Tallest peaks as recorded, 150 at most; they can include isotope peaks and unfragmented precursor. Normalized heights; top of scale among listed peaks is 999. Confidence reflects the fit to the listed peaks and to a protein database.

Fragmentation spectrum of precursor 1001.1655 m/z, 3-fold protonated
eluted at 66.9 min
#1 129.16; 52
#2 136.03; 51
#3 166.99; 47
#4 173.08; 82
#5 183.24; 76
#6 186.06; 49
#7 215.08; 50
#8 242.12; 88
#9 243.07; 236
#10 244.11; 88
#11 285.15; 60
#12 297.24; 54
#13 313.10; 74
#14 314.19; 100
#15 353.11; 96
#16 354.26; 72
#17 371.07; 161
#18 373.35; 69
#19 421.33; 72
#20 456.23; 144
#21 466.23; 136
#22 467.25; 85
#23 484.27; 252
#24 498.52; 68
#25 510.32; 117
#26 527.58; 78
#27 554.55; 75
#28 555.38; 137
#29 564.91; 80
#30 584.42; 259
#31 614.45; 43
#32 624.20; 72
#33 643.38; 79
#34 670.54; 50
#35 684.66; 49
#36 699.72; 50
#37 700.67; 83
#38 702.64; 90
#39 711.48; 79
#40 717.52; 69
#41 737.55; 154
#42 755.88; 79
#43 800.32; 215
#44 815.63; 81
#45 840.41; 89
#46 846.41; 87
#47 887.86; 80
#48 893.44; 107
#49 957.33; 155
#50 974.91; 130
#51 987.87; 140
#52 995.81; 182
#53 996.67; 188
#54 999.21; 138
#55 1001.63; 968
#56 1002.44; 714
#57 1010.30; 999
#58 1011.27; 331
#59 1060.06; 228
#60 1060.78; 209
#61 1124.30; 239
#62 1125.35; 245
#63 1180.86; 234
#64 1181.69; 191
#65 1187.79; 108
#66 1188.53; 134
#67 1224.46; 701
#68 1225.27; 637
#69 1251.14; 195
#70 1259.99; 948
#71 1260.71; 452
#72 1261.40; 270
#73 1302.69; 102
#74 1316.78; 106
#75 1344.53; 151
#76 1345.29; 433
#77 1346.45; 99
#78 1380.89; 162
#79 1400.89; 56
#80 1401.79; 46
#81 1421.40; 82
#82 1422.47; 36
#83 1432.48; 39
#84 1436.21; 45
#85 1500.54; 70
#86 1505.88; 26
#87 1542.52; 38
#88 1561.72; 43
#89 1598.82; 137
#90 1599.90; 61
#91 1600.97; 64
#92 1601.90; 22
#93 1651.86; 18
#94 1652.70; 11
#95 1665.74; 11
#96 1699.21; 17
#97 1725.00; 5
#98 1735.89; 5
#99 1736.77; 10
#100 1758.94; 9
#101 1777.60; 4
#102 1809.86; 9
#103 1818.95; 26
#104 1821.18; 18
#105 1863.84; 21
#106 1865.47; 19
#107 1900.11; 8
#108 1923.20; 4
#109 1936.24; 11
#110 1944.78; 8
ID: GGQAGLASLEVPWHPGSAETQTQDQPALR
Est. probability: 99%
Runners-up: nothing close
Modified residues: none; Formula: C129H201N39O44; Share of listed intensity explained: 36%; Bonds covered: 12 of 28; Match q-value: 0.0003; Protein's organism: Mus musculus; Precursor neutral mass: 3000.475 Da; Order not shown by the fragments: G1-Q3, E10-V11, P12-W13, P15-D24, P26-R29
Labelled peaks: {"215.08": "a3", "243.07": "b3", "297.24": "b4-17", "314.19": "b4", "353.11": "b5-18", "371.07": "b5", "456.23": "y4", "466.23": "b6-18", "484.27": "b6", "555.38": "b7", "584.42": "y5", "624.20": "b8-18", "702.64": "b14^2", "800.32": "y15^2", "840.41": "y23^3", "1010.30": "y18^2", "1124.30": "y20^2", "1180.86": "y21^2", "1224.46": "y22^2", "1259.99": "y23^2", "1344.53": "y25^2", "1598.82": "y15", "1599.90": "y15 isotope", "1735.89": "y16"}

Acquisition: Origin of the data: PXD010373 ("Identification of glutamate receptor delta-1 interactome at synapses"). Sample from Mus musculus. Sample details: strain: Swiss; material: brain synaptic membrane fraction; time: postnatal day 15; extract: immunoprecipitation, on-bead tryptic digest. The proteins were cleaved with trypsin. Acquired on Orbitrap Fusion Lumos with HCD. Fragment m/z values are accurate only to about 0.5.